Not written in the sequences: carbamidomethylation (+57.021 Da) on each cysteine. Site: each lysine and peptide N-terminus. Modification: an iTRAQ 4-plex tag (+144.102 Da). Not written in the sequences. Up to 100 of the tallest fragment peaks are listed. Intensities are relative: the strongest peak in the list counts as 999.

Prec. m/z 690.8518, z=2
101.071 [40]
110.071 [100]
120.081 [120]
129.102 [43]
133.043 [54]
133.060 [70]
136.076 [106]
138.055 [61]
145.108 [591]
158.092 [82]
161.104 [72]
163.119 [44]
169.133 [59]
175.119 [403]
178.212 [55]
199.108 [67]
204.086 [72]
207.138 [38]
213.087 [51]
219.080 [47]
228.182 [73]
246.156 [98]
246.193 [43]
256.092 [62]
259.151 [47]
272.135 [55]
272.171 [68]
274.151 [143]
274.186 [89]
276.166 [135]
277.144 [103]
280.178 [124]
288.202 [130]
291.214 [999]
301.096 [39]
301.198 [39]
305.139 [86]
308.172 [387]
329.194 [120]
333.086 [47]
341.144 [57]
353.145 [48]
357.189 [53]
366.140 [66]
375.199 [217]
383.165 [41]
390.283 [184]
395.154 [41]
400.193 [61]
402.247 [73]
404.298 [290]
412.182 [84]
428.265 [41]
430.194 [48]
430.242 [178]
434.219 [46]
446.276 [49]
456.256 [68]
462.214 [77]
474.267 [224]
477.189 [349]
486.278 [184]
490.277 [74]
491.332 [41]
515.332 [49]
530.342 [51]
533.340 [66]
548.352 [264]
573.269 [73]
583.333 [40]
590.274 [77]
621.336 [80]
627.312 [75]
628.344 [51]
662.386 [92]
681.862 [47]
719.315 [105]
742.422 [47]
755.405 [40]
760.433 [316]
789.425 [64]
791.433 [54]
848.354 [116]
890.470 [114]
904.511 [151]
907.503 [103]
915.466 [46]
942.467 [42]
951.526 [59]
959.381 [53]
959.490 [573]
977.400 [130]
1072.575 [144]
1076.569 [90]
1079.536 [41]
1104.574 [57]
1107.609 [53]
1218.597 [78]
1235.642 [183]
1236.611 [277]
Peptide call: CGDLEEELK
Confidence in the match: confident
PTMs: only the fixed ones; Calculated monoisotopic mass: 1379.6846 Da; Error: +3.2 ppm; Explained intensity: 31%; Cleavages seen: 7 of 8; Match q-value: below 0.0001; Measured neutral mass: 1379.689 Da
Peak annotations: {"291.21": "y1", "404.30": "y2", "533.34": "y3", "662.39": "y4", "791.43": "y5", "904.51": "y6", "1076.57": "y8", "305.14": "b1", "477.19": "b3", "590.27": "b4", "719.32": "b5", "848.35": "b6", "977.40": "b7", "274.19": "y1-NH3", "515.33": "y3-H2O", "959.38": "b7-H2O", "277.14": "a1", "133.04": "imm(C(cam))", "145.11": "intact tag"}

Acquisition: The sample was sourced from Mus musculus. Recorded for this sample: material: sperm; itraq mix: Cmtm4 knockout and wild type. Digestion of the proteins employed trypsin. Spectrometer: Q Exactive.